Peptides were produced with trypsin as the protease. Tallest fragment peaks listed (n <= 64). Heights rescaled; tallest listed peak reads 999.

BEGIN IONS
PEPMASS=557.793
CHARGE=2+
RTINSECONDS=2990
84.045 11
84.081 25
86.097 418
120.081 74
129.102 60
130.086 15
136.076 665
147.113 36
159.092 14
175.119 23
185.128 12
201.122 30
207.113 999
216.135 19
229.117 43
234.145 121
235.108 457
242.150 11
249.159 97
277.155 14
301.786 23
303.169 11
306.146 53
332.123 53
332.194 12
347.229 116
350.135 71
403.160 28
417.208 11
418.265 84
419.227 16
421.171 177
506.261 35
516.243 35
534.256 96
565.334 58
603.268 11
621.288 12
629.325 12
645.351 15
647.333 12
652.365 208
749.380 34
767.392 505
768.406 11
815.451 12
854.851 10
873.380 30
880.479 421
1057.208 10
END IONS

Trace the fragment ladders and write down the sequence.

For precursor m/z 557.793 and charge 2+: neutral mass 1113.571 Da.

y series, read from the C-terminus, starting from water plus a proton (19.018):
y1 147.113: +128.095 = K
y2 234.145: +87.032 = S
y3 347.229: +113.084 = L/I
y4 418.265: +71.036 = A
y5 565.334: +147.069 = F
y6 652.365: +87.031 = S
y7 767.392: +115.027 = D
y8 880.479: +113.087 = L/I
Remaining mass between the last y ion and MH+: 234.10 = a gap that could be A + Y, or F + S, or H + P

From these steps alone: [gap 234.10]LDSFALSK. Each L may be isoleucine.

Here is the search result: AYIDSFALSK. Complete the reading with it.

- AY: calculated 234.100, observed 234.10
Its calculated mass is 1113.571 Da, and the precursor gives 1113.571.

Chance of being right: 0.99
Annotated peaks:
- imm. K-NH3, 84.081
- imm. L/I, 86.097
- imm. F, 120.081
- y1-H2O, 129.102
- y1-NH3, 130.086
- imm. Y, 136.076
- y1, 147.113
- int AL, 185.128
- int LS, 201.122
- a2, 207.113
- y2-H2O, 216.135
- int ID, 229.117
- y2, 234.145
- b2, 235.108
- int YI-CO, 249.159
- int YI, 277.155
- int SFA, 306.146
- int DSF-H2O, 332.123
- int FAL, 332.194
- y3, 347.229
- int DSF, 350.135
- y4, 418.265
- int SFAL, 419.227
- int DSFA, 421.171
- y5, 565.334
- y6, 652.365
- y7-H2O, 749.380
- y7, 767.392
- y8, 880.479